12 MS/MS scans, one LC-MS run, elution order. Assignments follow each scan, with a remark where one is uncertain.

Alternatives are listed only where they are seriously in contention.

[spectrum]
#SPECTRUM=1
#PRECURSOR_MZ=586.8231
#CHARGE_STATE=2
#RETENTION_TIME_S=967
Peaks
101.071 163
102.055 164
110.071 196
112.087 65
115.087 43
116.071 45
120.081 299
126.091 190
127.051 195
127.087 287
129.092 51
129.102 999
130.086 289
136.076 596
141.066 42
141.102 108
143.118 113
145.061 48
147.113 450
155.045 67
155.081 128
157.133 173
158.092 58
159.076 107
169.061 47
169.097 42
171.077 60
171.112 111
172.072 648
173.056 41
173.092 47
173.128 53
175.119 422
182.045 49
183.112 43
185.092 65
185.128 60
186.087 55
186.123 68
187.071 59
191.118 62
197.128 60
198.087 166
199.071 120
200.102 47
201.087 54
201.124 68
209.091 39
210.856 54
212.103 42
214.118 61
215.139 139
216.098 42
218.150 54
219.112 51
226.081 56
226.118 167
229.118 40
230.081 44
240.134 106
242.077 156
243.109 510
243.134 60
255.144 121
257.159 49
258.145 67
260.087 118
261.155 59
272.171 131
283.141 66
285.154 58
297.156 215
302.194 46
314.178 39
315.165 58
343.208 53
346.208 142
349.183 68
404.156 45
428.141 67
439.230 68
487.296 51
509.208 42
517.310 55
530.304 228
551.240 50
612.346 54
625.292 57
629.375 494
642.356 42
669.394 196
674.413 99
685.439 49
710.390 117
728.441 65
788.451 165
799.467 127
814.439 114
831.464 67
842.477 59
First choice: GNAVNSIK[+43.0058]AQK
Conf.: very likely
Other candidates: n/a
Theoretical neutral mass: 1171.6309 Da
Mass error: +0.6 ppm
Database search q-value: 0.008
Protein match: Violaxanthin deepoxidase (VDE, B7FUR6)
Fragment annotation: 147.113 y1 +K; 346.208 y3 +AQ; 517.310 y4 +K[+43.0058]; 831.464 y7 +NSI; 172.072 b2 +GN; 243.109 b3 +A; 129.102 y1-18; 130.086 y1-17; 257.159 y2-18; 258.145 y2-17; 814.439 y7-17; 155.045 b2-17; 226.081 b3-17; 101.071 Imm-Q

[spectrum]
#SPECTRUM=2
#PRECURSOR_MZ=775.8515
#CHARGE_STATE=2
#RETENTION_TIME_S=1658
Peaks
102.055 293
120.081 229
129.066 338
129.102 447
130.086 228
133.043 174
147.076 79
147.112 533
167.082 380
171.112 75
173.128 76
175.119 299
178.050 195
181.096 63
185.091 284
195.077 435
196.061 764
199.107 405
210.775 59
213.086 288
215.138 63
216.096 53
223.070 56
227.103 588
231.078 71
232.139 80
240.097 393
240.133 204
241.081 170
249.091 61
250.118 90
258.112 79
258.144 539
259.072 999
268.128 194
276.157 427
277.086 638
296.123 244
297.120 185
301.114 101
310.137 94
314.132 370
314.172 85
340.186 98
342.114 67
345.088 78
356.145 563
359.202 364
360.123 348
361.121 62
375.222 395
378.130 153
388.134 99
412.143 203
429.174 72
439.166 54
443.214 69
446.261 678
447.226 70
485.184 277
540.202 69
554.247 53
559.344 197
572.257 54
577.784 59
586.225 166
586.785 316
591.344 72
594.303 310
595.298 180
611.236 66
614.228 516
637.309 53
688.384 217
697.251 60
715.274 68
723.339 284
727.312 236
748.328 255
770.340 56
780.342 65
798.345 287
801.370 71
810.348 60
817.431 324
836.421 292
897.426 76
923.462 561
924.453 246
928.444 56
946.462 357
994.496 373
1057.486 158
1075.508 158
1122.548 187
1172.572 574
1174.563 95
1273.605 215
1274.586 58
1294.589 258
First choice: EM[+15.9949]TPEEEEIAVEK isolated at M+1
Conf.: near certain
Other candidates: n/a
Theoretical neutral mass: 1548.6865 Da
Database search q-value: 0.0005
Protein match: ferredoxin:thioredoxin reductase (FtrB, B7FYD7)
Fragment annotation: 147.112 y1 +K; 276.157 y2 +E; 375.222 y3 +V; 446.261 y4 +A; 559.344 y5 +I; 688.384 y6 +E; 817.431 y7 +E; 946.462 y8 +E; 1075.508 y9 +E; 1172.572 y10 +P; 586.785 y10(2+); 1273.605 y11 +T; 637.309 y11(2+); 277.086 b2 +EM[+15.9949]; 378.130 b3 +T; 129.102 y1-18; 130.086 y1-17; 258.144 y2-18; 928.444 y8-18; 1057.486 y9-18; 577.784 y10-18(2+); 213.086 b2-64; 259.072 b2-18; 314.132 b3-64; 360.123 b3-18; 586.225 b5-18; 102.055 a1; 249.091 a2; 314.172 int EIA; 356.145 int PEE; 388.134 int EEE; 443.214 int EEIA; 485.184 int PEEE; 614.228 int PEEEE; 727.312 int PEEEEI

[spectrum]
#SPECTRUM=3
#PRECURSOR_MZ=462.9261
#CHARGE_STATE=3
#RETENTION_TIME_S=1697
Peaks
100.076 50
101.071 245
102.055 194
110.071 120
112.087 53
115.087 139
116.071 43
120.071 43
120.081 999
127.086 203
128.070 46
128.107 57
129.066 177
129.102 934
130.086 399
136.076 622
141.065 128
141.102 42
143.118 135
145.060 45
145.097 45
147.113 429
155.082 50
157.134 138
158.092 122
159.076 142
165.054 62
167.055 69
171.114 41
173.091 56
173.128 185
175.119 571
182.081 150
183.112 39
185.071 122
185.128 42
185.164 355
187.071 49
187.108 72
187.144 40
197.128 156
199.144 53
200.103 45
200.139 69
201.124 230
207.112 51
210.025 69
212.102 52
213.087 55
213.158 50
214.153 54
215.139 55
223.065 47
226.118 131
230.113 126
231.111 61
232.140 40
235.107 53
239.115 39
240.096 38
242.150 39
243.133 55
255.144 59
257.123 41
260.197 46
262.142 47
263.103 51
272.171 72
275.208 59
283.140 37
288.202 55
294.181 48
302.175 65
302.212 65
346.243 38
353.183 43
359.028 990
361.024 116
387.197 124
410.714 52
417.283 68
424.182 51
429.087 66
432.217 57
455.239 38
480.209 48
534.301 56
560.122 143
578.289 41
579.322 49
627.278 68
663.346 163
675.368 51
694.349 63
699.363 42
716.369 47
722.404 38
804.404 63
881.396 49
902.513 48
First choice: VLQQLEEEAAKK isolated at M+1
Conf.: likely
Other candidates: n/a
Fragment annotation: 147.113 y1 +K; 275.208 y2 +K; 346.243 y3 +A; 417.283 y4 +A; 675.368 y6 +EE; 804.404 y7 +E; 213.158 b2 +VL; 129.102 y1-18; 130.086 y1-17; 185.164 a2; 101.071 Imm-Q; 102.055 Imm-E

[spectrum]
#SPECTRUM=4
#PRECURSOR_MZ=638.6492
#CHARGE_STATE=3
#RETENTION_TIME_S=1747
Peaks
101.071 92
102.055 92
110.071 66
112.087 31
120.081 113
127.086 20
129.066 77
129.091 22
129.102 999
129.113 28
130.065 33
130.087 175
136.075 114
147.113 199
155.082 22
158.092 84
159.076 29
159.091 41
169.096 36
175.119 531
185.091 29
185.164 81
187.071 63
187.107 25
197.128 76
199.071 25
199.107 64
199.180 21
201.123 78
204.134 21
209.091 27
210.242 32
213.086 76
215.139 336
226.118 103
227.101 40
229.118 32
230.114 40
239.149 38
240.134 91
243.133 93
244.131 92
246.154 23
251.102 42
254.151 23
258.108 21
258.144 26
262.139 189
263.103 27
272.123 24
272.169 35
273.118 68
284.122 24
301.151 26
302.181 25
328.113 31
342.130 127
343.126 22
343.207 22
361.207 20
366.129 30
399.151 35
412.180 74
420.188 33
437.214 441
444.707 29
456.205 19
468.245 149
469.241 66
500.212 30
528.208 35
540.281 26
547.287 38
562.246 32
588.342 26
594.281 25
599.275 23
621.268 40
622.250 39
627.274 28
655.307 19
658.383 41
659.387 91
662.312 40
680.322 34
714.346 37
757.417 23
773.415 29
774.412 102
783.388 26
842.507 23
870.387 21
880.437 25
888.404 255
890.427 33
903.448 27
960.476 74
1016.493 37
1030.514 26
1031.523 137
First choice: EIKDPDAQKPEDWVDK isolated at M+1
Conf.: near certain
Other candidates: n/a
Theoretical neutral mass: 1911.9214 Da
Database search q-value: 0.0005
Protein match: Calreticulin (PHATRDRAFT_41172, B7GDH4)
Fragment annotation: 147.113 y1 +K; 262.139 y2 +D; 361.207 y3 +V; 547.287 y4 +W; 662.312 y5 +D; 888.404 y7 +PE; 444.707 y7(2+); 1016.493 y8 +K; 714.346 y12(2+); 243.133 b2 +EI; 129.102 y1-18; 130.087 y1-17; 244.131 y2-18; 468.245 b4-18; 680.322 b6-18; 102.055 a1; 215.139 a2; 284.122 int PDA; 328.113 int DPD; 342.130 int PED; 399.151 int DPDA; 412.180 int PDAQ; 456.205 int KDPD; 528.208 int PEDW; 627.274 int PEDWV; 101.071 Imm-Q; 159.091 Imm-W

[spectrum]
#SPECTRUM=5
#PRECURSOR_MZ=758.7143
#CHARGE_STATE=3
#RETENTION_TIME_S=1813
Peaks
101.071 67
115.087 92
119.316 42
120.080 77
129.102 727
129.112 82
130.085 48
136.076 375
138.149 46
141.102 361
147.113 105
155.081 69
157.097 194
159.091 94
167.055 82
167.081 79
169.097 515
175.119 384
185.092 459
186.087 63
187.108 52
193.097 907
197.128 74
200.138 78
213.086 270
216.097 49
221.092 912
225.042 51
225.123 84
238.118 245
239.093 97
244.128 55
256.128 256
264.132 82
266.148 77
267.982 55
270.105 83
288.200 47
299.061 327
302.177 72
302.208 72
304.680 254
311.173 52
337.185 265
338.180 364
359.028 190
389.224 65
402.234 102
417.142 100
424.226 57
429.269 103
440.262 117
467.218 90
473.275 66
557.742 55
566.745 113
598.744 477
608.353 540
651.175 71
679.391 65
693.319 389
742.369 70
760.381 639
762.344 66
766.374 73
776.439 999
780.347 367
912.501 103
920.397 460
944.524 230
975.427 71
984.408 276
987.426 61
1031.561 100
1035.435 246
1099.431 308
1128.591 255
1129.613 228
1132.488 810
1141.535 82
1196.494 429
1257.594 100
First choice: ASPAPASSAYGGGAPSPAPAPAPAPR isolated at M+1
Conf.: very likely
Other candidates: n/a
Theoretical neutral mass: 2272.1236 Da
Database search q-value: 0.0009
Protein match: Uncharacterized protein (PHATRDRAFT_49957, B7GCF7)
Fragment annotation: 175.119 y1 +R; 440.262 y4 +PAP; 608.353 y6 +PA; 304.680 y6(2+); 679.391 y7 +A; 776.439 y8 +P; 944.524 y10 +PA; 1031.561 y11 +S; 256.128 b3 +ASP; 424.226 b5 +AP; 238.118 b3-18; 186.087 int GGA; 337.185 int PAPA; 129.112 Imm-R; 136.076 Imm-Y

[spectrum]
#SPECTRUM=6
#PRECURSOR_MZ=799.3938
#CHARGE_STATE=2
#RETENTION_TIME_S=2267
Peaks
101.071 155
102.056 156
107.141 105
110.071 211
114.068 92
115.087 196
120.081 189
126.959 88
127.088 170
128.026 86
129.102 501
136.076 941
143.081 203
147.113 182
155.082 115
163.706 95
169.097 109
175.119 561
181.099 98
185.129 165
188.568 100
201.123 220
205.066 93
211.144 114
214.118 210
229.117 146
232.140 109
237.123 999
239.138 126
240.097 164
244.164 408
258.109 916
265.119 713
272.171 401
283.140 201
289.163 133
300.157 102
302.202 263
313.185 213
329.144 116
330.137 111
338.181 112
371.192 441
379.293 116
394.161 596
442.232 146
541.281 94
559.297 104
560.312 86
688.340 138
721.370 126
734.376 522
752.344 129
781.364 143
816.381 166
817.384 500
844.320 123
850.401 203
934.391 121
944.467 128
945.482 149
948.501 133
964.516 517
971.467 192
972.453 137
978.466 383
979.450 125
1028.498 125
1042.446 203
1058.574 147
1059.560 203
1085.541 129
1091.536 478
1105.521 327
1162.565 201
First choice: AADLALQEM[+15.9949]TAQYR isolated at M+1
Conf.: near certain
Other candidates: n/a
Theoretical neutral mass: 1595.7614 Da
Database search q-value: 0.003
Protein match: Galectin (PHATRDRAFT_50292, B7GDL2)
Fragment annotation: 175.119 y1 +R; 338.181 y2 +Y; 143.081 b2 +AA; 258.109 b3 +D; 371.192 b4 +L; 442.232 b5 +A; 850.401 y7-64; 978.466 y8-64; 240.097 b3-18; 115.087 a2; 300.157 int ADL; 313.185 int ALQ; 101.071 Imm-Q; 102.056 Imm-E; 136.076 Imm-Y

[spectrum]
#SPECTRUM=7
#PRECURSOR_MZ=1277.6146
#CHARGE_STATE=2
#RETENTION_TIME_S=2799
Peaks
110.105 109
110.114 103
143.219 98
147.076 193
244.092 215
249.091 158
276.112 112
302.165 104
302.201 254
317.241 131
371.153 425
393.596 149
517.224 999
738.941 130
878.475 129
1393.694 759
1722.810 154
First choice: GDAVTM[+15.9949]IQEAQPVRPAEVQPSGEQ isolated at M+1
Conf.: toss-up
Other candidates: GDAVTM[+15.9949]IQEAQ[+0.9840]PVRPAEVQPSGEQ (long shot)
Fragment annotation for the leading candidate: 147.076 y1 +Q; 517.224 y5; 1393.694 y13; 244.092 b3 +GDA; 249.091 int TM[+15.9949]; 371.153 int PSGE

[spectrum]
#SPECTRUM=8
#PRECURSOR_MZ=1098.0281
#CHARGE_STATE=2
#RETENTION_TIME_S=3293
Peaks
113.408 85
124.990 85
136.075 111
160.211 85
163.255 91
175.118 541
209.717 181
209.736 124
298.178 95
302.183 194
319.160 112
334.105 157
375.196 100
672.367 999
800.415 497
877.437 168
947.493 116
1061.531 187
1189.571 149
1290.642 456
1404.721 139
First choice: VTEQGEM[+15.9949]ITQNFGAPSIAER isolated at M+1
Conf.: very likely
Other candidates: n/a
Theoretical neutral mass: 2193.0372 Da
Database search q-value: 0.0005
Protein match: phosphoenolpyruvate carboxylase (ptpepc1, F1SXA1)
Fragment annotation: 175.118 y1 +R; 375.196 y3 +AE; 672.367 y6 +PSI; 800.415 y8 +GA; 947.493 y9 +F; 1061.531 y10 +N; 1290.642 y12 +TQ; 334.105 int GEM[+15.9949]

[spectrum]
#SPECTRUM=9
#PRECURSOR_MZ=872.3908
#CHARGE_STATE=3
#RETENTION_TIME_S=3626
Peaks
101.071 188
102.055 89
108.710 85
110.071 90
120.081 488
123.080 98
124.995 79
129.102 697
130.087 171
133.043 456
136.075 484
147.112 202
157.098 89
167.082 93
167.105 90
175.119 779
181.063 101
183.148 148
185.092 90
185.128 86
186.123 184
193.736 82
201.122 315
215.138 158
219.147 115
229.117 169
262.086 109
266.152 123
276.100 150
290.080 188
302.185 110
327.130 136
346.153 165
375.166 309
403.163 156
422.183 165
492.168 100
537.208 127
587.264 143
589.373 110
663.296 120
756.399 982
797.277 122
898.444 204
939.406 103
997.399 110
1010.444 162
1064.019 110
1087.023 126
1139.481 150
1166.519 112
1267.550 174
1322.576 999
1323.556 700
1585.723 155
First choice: TTC[+57.0215]ELIASAC[+57.0215]GKPVETVMEDC[+57.0215]SR isolated at M+1
Conf.: very likely
Other candidates: n/a
Theoretical neutral mass: 2613.1543 Da
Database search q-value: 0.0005
Protein match: ATP-dependent Clp protease proteolytic subunit (PTTT1_LOCUS45528, A0A8J9TC99)
Fragment annotation: 175.119 y1 +R; 422.183 y3 +C[+57.0215]S; 537.208 y4 +D; 797.277 y6 +ME; 997.399 y8 +TV; 1322.576 y11 +PVE; 492.168 b4; 185.092 b2-18; 346.153 int C[+57.0215]GK; 403.163 int C[+57.0215]EL; 102.055 Imm-E; 133.043 Imm-C(cam)

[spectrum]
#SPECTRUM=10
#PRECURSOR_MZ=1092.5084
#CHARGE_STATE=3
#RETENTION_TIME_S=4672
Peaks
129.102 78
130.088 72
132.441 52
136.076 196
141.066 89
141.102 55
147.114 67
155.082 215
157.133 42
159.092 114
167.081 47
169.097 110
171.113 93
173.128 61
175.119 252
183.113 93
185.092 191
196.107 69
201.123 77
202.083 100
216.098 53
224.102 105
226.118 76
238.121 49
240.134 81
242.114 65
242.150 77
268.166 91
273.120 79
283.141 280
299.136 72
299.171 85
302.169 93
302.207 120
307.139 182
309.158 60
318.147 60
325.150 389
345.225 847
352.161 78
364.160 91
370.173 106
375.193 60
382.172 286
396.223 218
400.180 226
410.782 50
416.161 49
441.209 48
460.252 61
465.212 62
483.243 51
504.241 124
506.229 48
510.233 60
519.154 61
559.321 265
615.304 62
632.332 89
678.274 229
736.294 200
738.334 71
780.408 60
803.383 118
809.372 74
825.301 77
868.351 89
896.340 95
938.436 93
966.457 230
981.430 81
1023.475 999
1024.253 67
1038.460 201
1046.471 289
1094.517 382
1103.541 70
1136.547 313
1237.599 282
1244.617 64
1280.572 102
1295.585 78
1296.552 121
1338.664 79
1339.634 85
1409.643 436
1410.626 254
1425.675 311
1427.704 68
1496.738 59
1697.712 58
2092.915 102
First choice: ISAGDDIHEGVWEPANSASTTLGYEDVDGIR isolated at M+1
Conf.: very likely
Other candidates: ISAGDDIHEGVWEPAN[+0.9840]SASTTLGYEDVDGIR (long shot)
Theoretical neutral mass: 3273.5062 Da
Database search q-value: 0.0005
Protein match: Uncharacterized protein (PTTT1_LOCUS8858, A0A8J9X1G0)
Fragment annotation for the leading candidate: 175.119 y1 +R; 345.225 y3 +GI; 460.252 y4 +D; 559.321 y5 +V; 803.383 y7 +ED; 966.457 y8 +Y; 1023.475 y9 +G; 1136.547 y10 +L; 1237.599 y11 +T; 1338.664 y12 +T; 1425.675 y13 +S; 1496.738 y14 +A; 201.123 b2 +IS; 809.372 b8; 938.436 b9 +E; 1094.517 b11 +GV; 1280.572 b12 +W; 1409.643 b13 +E; 183.113 b2-18; 173.128 a2; 141.102 int PA-28; 169.097 int PA; 171.113 int LG; 202.083 int NS; 216.098 int SAG; 273.120 int ANS; 283.141 int PAN; 370.173 int PANS; 441.209 int PANSA; 136.076 Imm-Y; 159.092 Imm-W

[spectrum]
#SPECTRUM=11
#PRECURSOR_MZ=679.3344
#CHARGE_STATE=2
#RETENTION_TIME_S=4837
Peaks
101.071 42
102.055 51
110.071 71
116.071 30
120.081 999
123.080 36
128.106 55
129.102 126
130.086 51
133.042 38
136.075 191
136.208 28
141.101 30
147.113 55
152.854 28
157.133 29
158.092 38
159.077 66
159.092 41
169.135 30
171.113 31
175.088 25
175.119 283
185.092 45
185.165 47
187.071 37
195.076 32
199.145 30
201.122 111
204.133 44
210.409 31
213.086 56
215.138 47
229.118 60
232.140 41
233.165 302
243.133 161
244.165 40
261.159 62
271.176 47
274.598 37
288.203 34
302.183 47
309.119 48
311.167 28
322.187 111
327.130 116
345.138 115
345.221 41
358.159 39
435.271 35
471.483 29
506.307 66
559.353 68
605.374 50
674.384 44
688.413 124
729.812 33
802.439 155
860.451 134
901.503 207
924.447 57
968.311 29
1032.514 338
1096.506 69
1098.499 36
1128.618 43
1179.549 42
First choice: LFGDGDM[+15.9949]VAFLR isolated at M+1
Conf.: near certain
Other candidates: n/a
Theoretical neutral mass: 1355.6544 Da
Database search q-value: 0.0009
Protein match: YdbS-like PH domain-containing protein (PTTT1_LOCUS22544, A0A8J9X4Q9)
Fragment annotation: 175.119 y1 +R; 288.203 y2 +L; 435.271 y3 +F; 506.307 y4 +A; 605.374 y5 +V; 924.447 y8 +GDM[+15.9949]; 1096.506 y10 +GD; 261.159 b2 +LF; 158.092 y1-17; 271.176 y2-17; 688.413 y6-64; 1032.514 y10-64; 233.165 a2; 120.081 Imm-F

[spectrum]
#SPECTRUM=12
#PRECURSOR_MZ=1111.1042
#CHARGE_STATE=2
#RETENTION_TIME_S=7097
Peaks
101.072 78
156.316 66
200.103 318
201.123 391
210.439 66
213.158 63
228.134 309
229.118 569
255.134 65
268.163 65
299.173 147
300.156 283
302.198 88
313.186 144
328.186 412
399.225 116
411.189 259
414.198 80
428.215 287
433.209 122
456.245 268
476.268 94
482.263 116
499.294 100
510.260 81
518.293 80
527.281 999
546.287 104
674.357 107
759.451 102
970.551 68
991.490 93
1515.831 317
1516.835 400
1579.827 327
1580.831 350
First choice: DLVQAIPYTAIQM[+15.9949]GLLTVEK isolated at M+2
Conf.: very likely
Other candidates: n/a
Theoretical neutral mass: 2218.1919 Da
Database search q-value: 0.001
Protein match: Aconitate hydratase B (PHATRDRAFT_26290, B7FUR4)
Fragment annotation: 476.268 y4; 759.451 y7 +GLL; 1579.827 y14; 229.118 b2 +DL; 328.186 b3 +V; 456.245 b4 +Q; 527.281 b5 +A; 970.551 y9-64; 1515.831 y14-64; 510.260 b5-17; 201.123 a2; 200.103 int QA; 213.158 int LV; 228.134 int VQ; 299.173 int VQA; 313.186 int QAI; 433.209 int PYTA; 546.287 int PYTAI; 101.072 Imm-Q; 1516.835 y14-64 isotope; 1580.831 y14 isotope

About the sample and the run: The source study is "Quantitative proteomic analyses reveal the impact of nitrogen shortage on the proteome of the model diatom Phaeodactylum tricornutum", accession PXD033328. The sample analysed here came from Phaeodactylum tricornutum. Sample details: strain: Pt1 CCMP2561; material: cells; time: 7 days. Protease used: trypsin. MS/MS on Q Exactive HF, fragmentation by HCD.